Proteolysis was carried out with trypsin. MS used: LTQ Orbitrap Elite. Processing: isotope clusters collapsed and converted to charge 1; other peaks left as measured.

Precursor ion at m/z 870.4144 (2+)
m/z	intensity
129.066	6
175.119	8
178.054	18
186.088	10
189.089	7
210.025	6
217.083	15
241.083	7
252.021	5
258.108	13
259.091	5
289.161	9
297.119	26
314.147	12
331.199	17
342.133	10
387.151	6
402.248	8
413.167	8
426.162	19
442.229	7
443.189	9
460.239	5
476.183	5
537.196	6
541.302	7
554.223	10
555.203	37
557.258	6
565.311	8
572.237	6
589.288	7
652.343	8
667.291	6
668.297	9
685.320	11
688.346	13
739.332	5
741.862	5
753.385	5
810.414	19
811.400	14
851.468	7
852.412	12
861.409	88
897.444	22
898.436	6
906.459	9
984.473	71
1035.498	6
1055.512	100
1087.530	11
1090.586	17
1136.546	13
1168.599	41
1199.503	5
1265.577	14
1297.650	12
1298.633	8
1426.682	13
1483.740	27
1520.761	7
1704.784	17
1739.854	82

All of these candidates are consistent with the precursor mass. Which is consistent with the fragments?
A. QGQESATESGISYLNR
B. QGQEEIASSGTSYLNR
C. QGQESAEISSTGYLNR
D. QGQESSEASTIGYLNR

B

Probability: 0.99
Interpreted peaks: 175.119 (y1) | 289.161 (y2) | 402.248 (y3) | 565.311 (y4) | 652.343 (y5) | 753.385 (y6) | 810.414 (y7) | 897.444 (y8) | 984.473 (y9) | 1055.512 (y10) | 1168.599 (y11) | 1297.650 (y12) | 1426.682 (y13) | 186.088 (b2) | 314.147 (b3) | 443.189 (b4) | 572.237 (b5) | 685.320 (b6) | 297.119 (b3-NH3) | 426.162 (b4-NH3) | 554.223 (b5-H2O) | 555.203 (b5-NH3) | 668.297 (b6-NH3) | 739.332 (b7-NH3) | 861.409 (precursor-H2O^2) | 189.089 (internal TS) | 241.083 (internal EE-H2O) | 258.108 (internal QE) | 259.091 (internal EE) | 387.151 (internal QEE)